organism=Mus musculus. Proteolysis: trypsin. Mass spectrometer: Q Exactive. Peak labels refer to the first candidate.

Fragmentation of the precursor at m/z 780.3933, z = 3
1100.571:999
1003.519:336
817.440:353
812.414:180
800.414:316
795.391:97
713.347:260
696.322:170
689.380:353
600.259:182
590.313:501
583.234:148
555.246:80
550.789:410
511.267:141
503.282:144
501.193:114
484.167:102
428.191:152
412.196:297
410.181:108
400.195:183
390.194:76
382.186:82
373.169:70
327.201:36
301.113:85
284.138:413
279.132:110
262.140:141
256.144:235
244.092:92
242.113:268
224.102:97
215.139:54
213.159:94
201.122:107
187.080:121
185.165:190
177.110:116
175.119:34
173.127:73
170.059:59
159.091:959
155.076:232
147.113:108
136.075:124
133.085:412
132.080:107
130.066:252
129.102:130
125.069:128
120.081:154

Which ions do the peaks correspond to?
129.10 = y1-H2O | 147.11 = y1 | 159.09 = immonium W | 173.13 = SL-CO internal | 185.17 = a2 | 201.12 = SL internal | 213.16 = b2 | 224.10 = PGS-H2O internal | 242.11 = PGS internal | 244.09 = QD internal | 256.14 = WP-CO internal | 262.14 = y2 | 284.14 = WP internal | 301.11 = NGE internal | 327.20 = b3 | 373.17 = y3-NH3 | 390.19 = y3 | 412.20 = PWQ internal | 428.19 = PGSW internal | 503.28 = y4 | 511.27 = PWQV internal | 550.79 = y9++ | 590.31 = y5 | 689.38 = y6 | 696.32 = b7-NH3 | 713.35 = b7 | 795.39 = b8-NH3 | 800.41 = y7-NH3 | 812.41 = b8 | 817.44 = y7 | 1003.52 = y8 | 1100.57 = y9

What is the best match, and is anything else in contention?
IVNGEEAVPGSWPWQVSLQDK (99%)

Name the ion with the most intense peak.
The peak at m/z 1100.571 is y9: the last 9 residues (PWQVSLQDK), charge 1+.

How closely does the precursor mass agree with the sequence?
The error is -0.6 ppm, given a calculated m/z of 780.3937.